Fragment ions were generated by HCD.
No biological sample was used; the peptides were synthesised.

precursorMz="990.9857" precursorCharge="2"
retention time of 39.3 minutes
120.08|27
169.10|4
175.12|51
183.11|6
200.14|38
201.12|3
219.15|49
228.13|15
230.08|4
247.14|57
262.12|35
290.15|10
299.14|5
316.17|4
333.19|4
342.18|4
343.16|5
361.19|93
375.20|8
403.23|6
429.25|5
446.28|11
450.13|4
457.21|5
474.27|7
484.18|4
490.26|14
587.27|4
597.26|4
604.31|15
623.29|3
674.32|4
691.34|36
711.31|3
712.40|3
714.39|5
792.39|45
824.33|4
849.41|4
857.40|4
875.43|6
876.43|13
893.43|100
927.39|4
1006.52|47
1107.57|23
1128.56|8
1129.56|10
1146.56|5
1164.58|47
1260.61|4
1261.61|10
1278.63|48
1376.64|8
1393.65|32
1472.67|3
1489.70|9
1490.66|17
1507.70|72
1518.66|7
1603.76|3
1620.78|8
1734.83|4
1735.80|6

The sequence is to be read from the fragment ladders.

Neutral mass 1979.957 Da (precursor m/z 990.9857, 2+).

We read the y series from the C-terminus, starting from water plus a proton (19.018):
y1 175.12: +156.10 = R
y2 290.15: +115.03 = D
y3 403.23: +113.08 = L/I
y4 490.26: +87.03 = S
y5 604.31: +114.05 = N
y6 691.34: +87.03 = S
y7 792.39: +101.05 = T
y8 893.43: +101.04 = T
y9 1006.52: +113.09 = L/I
y10 1107.57: +101.05 = T
y11 1164.58: +57.01 = G
y12 1278.63: +114.05 = N
y13 1393.65: +115.02 = D
y14 1507.70: +114.05 = N
y15 1620.78: +113.08 = L/I
y16 1734.83: +114.05 = N
Remainder from the last y ion to MH+: 246.13 = a gap that could be F + V

b ladder, read from the N-terminal end, beginning with a proton (1.007):
b2 247.14: +246.13 = a gap that could be F + V
b3 361.19: +114.05 = N
b4 474.27: +113.08 = L/I

So far the sequence reads <246.13>NLNDNGTLTTSNSLDR, with masses in place of the unread parts. I and L are not distinguished.

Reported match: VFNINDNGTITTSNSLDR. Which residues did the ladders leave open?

The gap of 246.13 is VF, calculated 246.137.
Whole peptide: calculated 1979.955 Da, measured 1979.957.

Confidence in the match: 99%
Peak identities: 120.08 -> F immonium | 175.12 -> y1 | 183.11 -> SL-H2O internal | 200.14 -> NI-CO internal | 201.12 -> SL internal | 219.15 -> a2 | 228.13 -> NI internal | 230.08 -> ND internal | 247.14 -> b2 | 262.12 -> FN internal | 290.15 -> y2 | 333.19 -> a3 | 342.18 -> NIN internal | 361.19 -> b3 | 375.20 -> FNI internal | 403.23 -> y3 | 446.28 -> a4 | 457.21 -> NIND internal | 474.27 -> b4 | 490.26 -> y4 | 604.31 -> y5 | 674.32 -> y6-NH3 | 691.34 -> y6 | 792.39 -> y7 | 875.43 -> y8-H2O | 893.43 -> y8 | 1006.52 -> y9 | 1107.57 -> y10 | 1146.56 -> y11-H2O | 1164.58 -> y11 | 1260.61 -> y12-H2O | 1261.61 -> y12-NH3 | 1278.63 -> y12 | 1376.64 -> y13-NH3 | 1393.65 -> y13 | 1489.70 -> y14-H2O | 1490.66 -> y14-NH3 | 1507.70 -> y14 | 1603.76 -> y15-NH3 | 1620.78 -> y15 | 1734.83 -> y16